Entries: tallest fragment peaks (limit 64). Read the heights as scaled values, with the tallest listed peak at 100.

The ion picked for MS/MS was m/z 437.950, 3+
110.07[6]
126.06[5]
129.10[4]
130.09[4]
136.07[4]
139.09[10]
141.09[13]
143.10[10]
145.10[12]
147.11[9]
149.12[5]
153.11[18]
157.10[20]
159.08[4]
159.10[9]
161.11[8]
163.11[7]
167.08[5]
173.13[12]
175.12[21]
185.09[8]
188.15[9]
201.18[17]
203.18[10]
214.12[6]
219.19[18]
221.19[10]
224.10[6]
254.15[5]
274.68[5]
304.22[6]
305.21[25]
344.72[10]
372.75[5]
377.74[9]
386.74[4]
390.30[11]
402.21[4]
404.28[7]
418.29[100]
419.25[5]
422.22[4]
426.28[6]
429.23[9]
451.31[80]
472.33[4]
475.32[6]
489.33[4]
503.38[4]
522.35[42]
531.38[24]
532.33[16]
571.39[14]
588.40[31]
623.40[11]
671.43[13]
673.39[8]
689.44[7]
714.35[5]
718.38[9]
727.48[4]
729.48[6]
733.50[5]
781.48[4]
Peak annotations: 451.31 -> y1 +K(itraq8), 522.35 -> y2 +A, 623.40 -> y3 +T, 781.48 -> y5 +GT, 418.29 -> b1 +(itraq8)-I, 531.38 -> b2 +L, 588.40 -> b3 +G, 689.44 -> b4 +T, 671.43 -> b4-H2O, 390.30 -> a1, 503.38 -> a2, 159.08 -> internal GT, 305.21 -> whole tag
Putative IDs:
* (itraq8)-ILGTTAK(itraq8) (0.99)
PTMs: an iTRAQ 8-plex tag on the N-terminus and an iTRAQ 8-plex tag on K7
Calculated mass: 1310.8383 Da
Backbone bonds with an ion: 6 of 6
Protein's organism: Phaeodactylum tricornutum

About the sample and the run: organism=Phaeodactylum tricornutum. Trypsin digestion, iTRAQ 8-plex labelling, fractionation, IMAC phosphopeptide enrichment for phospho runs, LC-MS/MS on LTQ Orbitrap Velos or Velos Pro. Protease: trypsin. Note that the instrument was LTQ Orbitrap Velos.